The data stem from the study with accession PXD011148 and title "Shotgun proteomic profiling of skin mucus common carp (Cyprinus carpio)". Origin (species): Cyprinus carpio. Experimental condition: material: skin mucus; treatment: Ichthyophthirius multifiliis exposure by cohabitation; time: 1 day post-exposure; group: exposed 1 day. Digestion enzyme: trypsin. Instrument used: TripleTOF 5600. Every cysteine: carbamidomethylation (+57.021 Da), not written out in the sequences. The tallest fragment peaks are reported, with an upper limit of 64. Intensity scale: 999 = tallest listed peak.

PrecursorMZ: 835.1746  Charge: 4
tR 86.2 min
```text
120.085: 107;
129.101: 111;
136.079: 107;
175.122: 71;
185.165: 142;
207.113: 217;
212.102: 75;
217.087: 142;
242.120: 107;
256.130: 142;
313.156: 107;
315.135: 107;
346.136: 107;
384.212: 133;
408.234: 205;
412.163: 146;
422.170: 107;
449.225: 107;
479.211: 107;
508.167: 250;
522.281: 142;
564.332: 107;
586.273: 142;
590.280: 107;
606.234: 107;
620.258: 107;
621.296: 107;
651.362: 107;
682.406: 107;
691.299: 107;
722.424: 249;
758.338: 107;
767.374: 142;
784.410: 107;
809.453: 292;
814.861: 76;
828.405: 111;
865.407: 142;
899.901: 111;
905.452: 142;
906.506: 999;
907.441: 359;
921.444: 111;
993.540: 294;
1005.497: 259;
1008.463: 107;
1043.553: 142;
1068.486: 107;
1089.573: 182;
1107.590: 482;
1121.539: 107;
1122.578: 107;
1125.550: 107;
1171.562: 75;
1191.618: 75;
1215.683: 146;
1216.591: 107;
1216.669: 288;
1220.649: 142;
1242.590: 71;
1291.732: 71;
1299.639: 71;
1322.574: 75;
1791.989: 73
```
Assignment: VLSFSSVSDVHSHFESLTSAINSPSASYILR (weak, 60%); else another sequence or form (weak, 40%)
Peak assignments: 175.122 (y1), 185.165 (a2), 256.130 (internal PSA), 722.424 (y6), 809.453 (y7), 906.506 (y8), 993.540 (y9), 1089.573 (y10-H2O), 1107.590 (y10), 1216.591 (b23^2), 1220.649 (y11), 1299.639 (b25-H2O^2)